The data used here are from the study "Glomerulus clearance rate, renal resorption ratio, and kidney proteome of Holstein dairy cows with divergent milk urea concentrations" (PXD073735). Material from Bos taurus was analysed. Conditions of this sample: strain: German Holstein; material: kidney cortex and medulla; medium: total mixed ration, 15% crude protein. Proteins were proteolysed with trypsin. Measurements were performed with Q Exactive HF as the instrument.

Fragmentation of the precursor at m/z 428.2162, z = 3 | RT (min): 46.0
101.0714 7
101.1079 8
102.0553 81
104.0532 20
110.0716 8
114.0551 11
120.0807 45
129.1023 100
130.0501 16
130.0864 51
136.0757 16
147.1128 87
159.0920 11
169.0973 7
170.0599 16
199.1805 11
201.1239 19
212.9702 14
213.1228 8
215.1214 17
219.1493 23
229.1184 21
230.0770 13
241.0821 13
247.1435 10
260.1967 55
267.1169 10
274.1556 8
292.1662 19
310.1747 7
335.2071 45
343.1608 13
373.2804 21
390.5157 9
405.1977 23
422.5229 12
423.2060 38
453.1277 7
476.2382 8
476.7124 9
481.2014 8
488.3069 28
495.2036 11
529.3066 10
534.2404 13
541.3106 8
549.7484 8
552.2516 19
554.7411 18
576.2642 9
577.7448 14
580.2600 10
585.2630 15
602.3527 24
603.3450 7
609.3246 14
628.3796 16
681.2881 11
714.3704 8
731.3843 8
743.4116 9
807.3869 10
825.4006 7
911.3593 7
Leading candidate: KYMEENDLLK
Estimated confidence: very strong
Also possible: -
Bond coverage: 8 of 9
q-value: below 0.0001
From protein: B-cell receptor-associated protein (BCAP31, Q5E9F1)
Position in protein: 149-158
Taxon: Bos taurus
Precursor neutral mass: 1281.627 Da
Labelled peaks: 101.11 a1, 102.06 immonium E, 104.05 immonium M, 129.10 y1-H2O, 130.09 y1-NH3, 136.08 immonium Y, 147.11 y1, 260.20 y2, 274.16 b2-H2O, 292.17 b2, 343.16 int NDL, 373.28 y3, 405.20 b3-H2O, 423.21 b3, 488.31 y4, 534.24 b4-H2O, 552.25 b4, 602.35 y5, 681.29 b5, 714.37 y6-NH3, 731.38 y6